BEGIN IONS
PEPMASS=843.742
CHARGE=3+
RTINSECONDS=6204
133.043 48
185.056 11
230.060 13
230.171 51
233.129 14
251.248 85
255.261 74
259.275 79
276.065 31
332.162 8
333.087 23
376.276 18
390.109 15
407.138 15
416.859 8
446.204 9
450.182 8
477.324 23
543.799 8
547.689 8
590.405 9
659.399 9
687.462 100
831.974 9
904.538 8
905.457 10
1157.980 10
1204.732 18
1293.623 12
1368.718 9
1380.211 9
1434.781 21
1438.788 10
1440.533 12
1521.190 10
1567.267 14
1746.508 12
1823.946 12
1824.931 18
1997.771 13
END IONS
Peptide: C[+57.0215]DGGC[+57.0215]GPYANLC[+57.0215]C[+57.0215]K[+229.1629]PITK[+229.1629]
How sure: firm, 99%
Modified residues: carbamidomethylation on C1, carbamidomethylation on C5, carbamidomethylation on C12, carbamidomethylation on C13, a TMT 6/10/11-plex tag on K14 and a TMT 6/10/11-plex tag on K18
Elemental formula: C100[13C]8H175N27[15N]2O32S4
Calculated monoisotopic mass: 2528.2050 Da
Share of listed intensity explained: 39%
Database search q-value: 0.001
Protein's organism: Mytilus galloprovincialis
Observed mass: 2528.204 Da
Order not fixed by the main ion series: C1-D2, C5-Y8, A9-K14
Peaks accounted for:
133.043 → a_1
230.171 → cleaved tag
276.065 → b_2
332.162 → int. PYA
333.087 → b_3
376.276 → y_1
390.109 → b_4
446.204 → int. PYAN
477.324 → y_2
590.405 → y_3
687.462 → y_4
831.974 → y_10 2+

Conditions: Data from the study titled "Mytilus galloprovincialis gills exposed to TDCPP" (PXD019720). The specimen is from Mytilus galloprovincialis. Proteolysis: trypsin. The spectra were recorded on LTQ Orbitrap Elite.